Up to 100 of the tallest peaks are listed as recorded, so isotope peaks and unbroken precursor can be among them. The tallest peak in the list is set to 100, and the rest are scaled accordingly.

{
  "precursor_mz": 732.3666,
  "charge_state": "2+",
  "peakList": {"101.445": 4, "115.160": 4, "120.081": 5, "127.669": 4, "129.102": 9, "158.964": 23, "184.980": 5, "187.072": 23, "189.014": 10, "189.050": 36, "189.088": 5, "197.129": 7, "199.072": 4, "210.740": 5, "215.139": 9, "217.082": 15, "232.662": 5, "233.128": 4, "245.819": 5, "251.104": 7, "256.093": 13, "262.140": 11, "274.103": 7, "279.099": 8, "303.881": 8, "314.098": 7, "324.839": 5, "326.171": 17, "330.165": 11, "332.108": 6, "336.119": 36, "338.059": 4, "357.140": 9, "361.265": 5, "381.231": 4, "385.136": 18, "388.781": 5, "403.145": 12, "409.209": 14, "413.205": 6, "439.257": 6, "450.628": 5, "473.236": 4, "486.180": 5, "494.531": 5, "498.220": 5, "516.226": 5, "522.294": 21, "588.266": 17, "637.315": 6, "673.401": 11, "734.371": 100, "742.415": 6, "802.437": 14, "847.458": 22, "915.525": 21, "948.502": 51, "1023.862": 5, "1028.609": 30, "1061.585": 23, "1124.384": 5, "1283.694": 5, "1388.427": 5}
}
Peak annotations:
y2	262.140
y3	409.209
y4	522.294
y5	637.315
y6	734.371
y7	847.458
y8	948.502
y9	1061.585
b2	187.072
b3	274.103
b4	403.145
b5	516.226
y1-H2O	129.102
b3-H2O	256.093
b4-H2O	385.136
b5-H2O	498.220
int(SE-CO)	189.088
int(LT-H2O)	197.129
int(SE-H2O)	199.072
int(LT)	215.139
int(SE)	217.082
int(DSE-H2O)	314.098
int(LPD)	326.171
int(SEL)	330.165
int(DSE)	332.108
int(LPDL)	439.257
int(PDLF)	473.236
int(PDLFD)	588.266
immonium F	120.081
Potential peptides:
* ADSELTLPDLFDK (near certain)
Elemental formula: C65H102N14O24 | Calculated monoisotopic mass: 1462.7191 Da | Precursor error: -0.3 ppm | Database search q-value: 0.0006 | From protein: Putative 2-alkenal reductase (NVIE_011300, A0A060HP70) | Protein positions: 74-86 | Species: Nitrososphaera viennensis | Observed mass: 1462.719 Da | Peptide ends: one end was not made by the enzyme

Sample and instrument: Organism of origin: Nitrososphaera viennensis EN76. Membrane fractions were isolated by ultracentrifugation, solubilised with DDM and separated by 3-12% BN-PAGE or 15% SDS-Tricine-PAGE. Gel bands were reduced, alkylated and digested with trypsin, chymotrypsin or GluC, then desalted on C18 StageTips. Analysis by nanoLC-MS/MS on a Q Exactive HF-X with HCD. Recorded for this sample: strain: EN76; material: membrane fraction; medium: freshwater medium with ammonium chloride and pyruvate; setting: continuous bioreactor culture; extract: n-dodecyl-beta-D-maltoside solubilised membrane proteins, gel bands. Digestion of the proteins employed trypsin. Where isotope peaks gave a fragment's charge, it was converted to its singly charged m/z.